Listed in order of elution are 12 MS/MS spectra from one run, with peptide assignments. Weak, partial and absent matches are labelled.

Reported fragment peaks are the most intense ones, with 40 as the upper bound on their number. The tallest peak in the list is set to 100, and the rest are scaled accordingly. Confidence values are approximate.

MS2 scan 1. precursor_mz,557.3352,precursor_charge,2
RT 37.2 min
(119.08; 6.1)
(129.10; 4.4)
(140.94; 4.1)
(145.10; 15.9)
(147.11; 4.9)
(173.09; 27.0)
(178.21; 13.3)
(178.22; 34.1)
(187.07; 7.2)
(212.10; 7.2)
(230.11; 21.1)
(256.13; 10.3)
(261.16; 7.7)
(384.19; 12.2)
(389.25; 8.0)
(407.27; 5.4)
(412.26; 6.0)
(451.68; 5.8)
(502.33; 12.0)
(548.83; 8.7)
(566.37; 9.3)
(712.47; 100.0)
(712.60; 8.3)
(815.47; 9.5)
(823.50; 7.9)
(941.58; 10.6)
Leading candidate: TATQPLLK[+114.0429]K
Match probability: 99%
Other possibilities: nothing close
Fragment annotation: 147.11 (y1+); 389.25 (y2+); 502.33 (y3+); 712.47 (y5+); 941.58 (y7+); 173.09 (b2+); 129.10 (y1-H2O+); 823.50 (y6-NH3+); 412.26 (y6-NH3++); 256.13 (b3-H2O+); 384.19 (b4-H2O+); 145.10 (a2+); 212.10 (internal TQ-H2O); 230.11 (internal TQ)

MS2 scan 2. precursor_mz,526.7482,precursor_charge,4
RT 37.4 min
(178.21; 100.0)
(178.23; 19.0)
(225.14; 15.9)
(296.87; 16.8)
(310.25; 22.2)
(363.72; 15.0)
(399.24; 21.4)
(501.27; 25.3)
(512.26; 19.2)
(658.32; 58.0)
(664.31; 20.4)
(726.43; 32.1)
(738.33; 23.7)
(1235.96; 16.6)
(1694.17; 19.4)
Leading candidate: K[+114.0429]GVTEC[+57.0215]YEC[+57.0215]HPKPTQR
Match probability: 90%
Other possibilities: nothing close
Fragment annotation: 501.27 (y4+); 726.43 (y6+); 363.72 (y6++); 512.26 (y8++); 658.32 (y10++); 738.33 (y11++); 399.24 (b3+)

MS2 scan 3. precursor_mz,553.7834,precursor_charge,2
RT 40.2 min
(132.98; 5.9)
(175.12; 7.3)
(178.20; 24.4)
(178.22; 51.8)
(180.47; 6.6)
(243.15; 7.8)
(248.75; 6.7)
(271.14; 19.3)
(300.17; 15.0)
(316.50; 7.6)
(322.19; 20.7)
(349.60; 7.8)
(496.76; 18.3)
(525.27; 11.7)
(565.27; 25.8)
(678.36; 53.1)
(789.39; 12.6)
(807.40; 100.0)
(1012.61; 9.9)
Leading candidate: GK[+114.0429]ELNEFR
Match probability: 99%
Other possibilities: nothing close
Fragment annotation: 175.12 (y1+); 322.19 (y2+); 565.27 (y4+); 678.36 (y5+); 807.40 (y6+); 525.27 (y7++); 300.17 (b2+); 789.39 (y6-H2O+)

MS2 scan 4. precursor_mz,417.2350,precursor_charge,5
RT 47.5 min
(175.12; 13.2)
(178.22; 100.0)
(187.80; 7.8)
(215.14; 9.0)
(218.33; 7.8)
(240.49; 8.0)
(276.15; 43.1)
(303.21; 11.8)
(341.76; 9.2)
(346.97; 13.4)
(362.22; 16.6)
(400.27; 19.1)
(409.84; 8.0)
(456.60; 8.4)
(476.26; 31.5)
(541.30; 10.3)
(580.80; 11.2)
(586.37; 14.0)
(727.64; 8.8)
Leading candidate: IELHGK[+114.0429]PIEVEHSVPKR
Match probability: 90%
Other possibilities: nothing close
Fragment annotation: 175.12 (y1+); 303.21 (y2+); 400.27 (y3+); 586.37 (y5+); 362.22 (y6++); 215.14 (a2+)

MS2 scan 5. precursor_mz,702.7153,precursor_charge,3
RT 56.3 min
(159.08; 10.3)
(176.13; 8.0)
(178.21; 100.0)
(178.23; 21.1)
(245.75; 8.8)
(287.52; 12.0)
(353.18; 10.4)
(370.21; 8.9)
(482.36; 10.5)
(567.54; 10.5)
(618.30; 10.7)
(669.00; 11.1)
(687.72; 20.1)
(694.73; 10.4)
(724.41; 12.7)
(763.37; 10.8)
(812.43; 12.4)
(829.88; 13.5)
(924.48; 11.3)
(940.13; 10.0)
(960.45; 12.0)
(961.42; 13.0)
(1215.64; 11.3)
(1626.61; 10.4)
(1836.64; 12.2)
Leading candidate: QLQLGK[+114.0429]TLEEQGVAHNVK
Match probability: 60%
Other possibilities: nothing close
Fragment annotation: 724.41 (y7+); 812.43 (y14++); 370.21 (b3+); 924.48 (y16-NH3++); 353.18 (b3-NH3+)

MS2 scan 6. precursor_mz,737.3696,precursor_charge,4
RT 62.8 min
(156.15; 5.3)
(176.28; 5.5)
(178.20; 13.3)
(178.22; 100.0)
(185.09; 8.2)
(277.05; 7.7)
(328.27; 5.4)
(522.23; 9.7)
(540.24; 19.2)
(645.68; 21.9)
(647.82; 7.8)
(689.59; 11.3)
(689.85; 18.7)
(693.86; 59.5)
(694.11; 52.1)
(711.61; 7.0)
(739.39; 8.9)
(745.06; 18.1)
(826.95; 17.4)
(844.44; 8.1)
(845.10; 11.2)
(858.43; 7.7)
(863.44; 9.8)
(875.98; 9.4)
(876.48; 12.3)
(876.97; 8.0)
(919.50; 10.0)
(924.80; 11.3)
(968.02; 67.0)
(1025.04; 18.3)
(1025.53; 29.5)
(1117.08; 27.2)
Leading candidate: SSPSGPSNPSNPSVEEK[+114.0429]LEHLEKQVR
Match probability: 55%
Other possibilities: SSPSGPSNPSNPSVEEKLEHLEK[+114.0429]QVR 35%
Localization is not certain.
Fragment annotation, taking the likeliest candidate: 875.98 (y13++); 919.50 (y14++); 968.02 (y15++); 645.68 (y15+++); 1025.04 (y16++); 1117.08 (y18++); 745.06 (y18+++); 844.44 (y21+++); 863.44 (y22+++); 693.86 (y24++++); 924.80 (b25+++); 540.24 (internal PSGPSN); 694.11 (y24++++ 13C); 876.48 (y13++ 13C); 1025.53 (y16++ 13C)

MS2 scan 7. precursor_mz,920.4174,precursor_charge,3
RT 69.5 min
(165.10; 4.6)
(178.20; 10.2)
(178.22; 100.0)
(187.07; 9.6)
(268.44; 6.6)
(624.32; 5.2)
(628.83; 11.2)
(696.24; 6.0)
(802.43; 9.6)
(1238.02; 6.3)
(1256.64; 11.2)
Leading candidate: GEVTEMFSYEESNPK[+114.0429]DPAAVTESK
Match probability: 60%
Other possibilities: nothing close
Fragment annotation: 802.43 (y8+); 1256.64 (y11+); 628.83 (y11++); 187.07 (b2+)

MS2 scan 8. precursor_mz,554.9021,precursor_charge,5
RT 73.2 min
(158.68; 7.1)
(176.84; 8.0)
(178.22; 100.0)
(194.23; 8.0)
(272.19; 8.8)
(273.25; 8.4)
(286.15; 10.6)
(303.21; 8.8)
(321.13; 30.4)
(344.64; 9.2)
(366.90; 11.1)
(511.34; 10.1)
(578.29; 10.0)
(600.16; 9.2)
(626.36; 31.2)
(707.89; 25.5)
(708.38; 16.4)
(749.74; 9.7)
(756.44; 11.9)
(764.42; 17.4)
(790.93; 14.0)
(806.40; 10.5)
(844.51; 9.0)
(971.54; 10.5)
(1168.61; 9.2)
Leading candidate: VWIKPGAEQSFLYGNHVLK[+114.0429]SGLGR
Match probability: 60%
Other possibilities: nothing close
Fragment annotation: 844.51 (y7+); 626.36 (y11++); 707.89 (y12++); 764.42 (y13++); 286.15 (b2+)

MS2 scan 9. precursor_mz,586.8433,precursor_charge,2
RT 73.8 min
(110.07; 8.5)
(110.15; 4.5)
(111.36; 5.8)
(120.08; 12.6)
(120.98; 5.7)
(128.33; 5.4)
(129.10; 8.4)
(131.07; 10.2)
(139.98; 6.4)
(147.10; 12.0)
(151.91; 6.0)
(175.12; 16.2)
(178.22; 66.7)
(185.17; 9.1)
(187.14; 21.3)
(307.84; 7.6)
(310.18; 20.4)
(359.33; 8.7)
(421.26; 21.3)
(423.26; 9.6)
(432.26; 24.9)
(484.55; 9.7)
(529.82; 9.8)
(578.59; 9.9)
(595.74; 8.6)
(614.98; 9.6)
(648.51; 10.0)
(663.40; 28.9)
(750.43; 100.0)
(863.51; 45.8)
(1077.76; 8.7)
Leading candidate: [-17.0265]-QVVLSK[+114.0429]FVR
Match probability: 99%
Other possibilities: nothing close
Fragment annotation: 175.12 (y1+); 421.26 (y3+); 663.40 (y4+); 750.43 (y5+); 863.51 (y6+); 432.26 (y6++); 310.18 (b3+); 423.26 (b4+); 120.08 (imm(F))

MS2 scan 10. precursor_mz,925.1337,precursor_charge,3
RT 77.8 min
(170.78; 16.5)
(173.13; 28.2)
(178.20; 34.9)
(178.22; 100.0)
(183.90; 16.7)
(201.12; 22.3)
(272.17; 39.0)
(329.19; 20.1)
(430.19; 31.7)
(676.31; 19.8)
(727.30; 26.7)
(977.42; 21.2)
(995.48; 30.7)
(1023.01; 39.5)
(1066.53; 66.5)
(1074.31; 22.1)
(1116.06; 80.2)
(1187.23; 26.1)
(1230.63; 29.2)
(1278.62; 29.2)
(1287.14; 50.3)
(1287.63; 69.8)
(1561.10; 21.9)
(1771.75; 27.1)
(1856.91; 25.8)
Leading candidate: TVNDIVSALLNAEDEKREEEK[+114.0429]EK
Match probability: 30%
Other possibilities: TVNDIVSALLNAEDEK[+114.0429]REEEKEK 25%
Localization is not certain.
Fragment annotation, taking the likeliest candidate: 1023.01 (y16++); 1066.53 (y17++); 1116.06 (y18++); 1287.14 (y21++); 201.12 (b2+); 430.19 (b4+); 1278.62 (y21-NH3++); 173.13 (a2+)

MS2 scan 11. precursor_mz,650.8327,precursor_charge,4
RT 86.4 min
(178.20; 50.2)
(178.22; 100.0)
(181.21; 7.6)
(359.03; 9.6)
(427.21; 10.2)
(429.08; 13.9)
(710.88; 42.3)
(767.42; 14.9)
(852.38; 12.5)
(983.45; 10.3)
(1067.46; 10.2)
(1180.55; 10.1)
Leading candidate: GK[+114.0429]EFEFSQLPLKVEFLEC[+57.0215]SAK
Match probability: 60%
Other possibilities: nothing close
Fragment annotation: 983.45 (y8+); 710.88 (y12++); 767.42 (y13++); 852.38 (b6+); 1180.55 (b9+)

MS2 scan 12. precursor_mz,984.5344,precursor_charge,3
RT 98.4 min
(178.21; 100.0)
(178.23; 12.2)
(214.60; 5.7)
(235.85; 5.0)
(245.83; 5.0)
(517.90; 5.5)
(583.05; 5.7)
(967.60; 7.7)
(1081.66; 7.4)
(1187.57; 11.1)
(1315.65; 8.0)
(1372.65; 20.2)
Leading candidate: LK[+114.0429]NTGLLLLSEVALGQC[+57.0215]NELLEANPK
Match probability: 60%
Other possibilities: nothing close
Fragment annotation: 1187.57 (y10+); 1315.65 (y11+); 1372.65 (y12+); 967.60 (b8+)

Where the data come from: Sample species: Homo sapiens. Experimental condition: strain: HEK293T; material: cells; extract: K-ε-GG ubiquitin remnant peptide enrichment. Digested with trypsin. MS2 spectra: HCD, acquired on Orbitrap Fusion Lumos.